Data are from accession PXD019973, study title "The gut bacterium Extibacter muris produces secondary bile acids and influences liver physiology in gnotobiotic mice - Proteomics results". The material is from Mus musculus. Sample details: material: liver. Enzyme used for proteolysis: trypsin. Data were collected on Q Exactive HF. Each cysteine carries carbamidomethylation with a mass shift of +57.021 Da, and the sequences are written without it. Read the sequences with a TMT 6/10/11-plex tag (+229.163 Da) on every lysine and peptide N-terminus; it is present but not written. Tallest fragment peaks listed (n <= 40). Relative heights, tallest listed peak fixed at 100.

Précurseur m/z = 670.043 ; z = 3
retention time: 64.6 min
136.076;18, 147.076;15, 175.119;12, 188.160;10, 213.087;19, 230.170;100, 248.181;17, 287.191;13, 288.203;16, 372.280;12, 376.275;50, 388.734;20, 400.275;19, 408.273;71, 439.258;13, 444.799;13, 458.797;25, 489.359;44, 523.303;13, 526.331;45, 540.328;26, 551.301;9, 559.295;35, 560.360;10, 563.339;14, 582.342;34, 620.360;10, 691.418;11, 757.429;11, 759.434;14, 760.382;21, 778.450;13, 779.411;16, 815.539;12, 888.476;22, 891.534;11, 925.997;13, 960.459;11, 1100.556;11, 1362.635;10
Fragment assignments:
- 376.275: y1
- 489.359: y2
- 691.418: y4
- 778.450: y5
- 891.534: y6
- 287.191: b1
- 400.275: b2
- 563.339: b3
- 620.360: b4
- 388.734: b5²⁺
- 559.295: b8²⁺
- 760.382: b12²⁺
- 759.434: b5-NH3
- 888.476: b6-NH3
- 1100.556: b8-NH3
- 372.280: a2
- 136.076: imm. Y
- 230.170: intact tag
Candidate: GLYGREPDLSSDIK - 99%
Mods: only the fixed ones | Theoretical neutral mass: 2007.1043 Da | Backbone bonds with an ion: 10 of 13 | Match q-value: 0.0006 | Measured neutral mass: 2007.107 Da | Cleavage: one end was not made by the enzyme | Residues the ladder does not order: E6-D8, S11-D12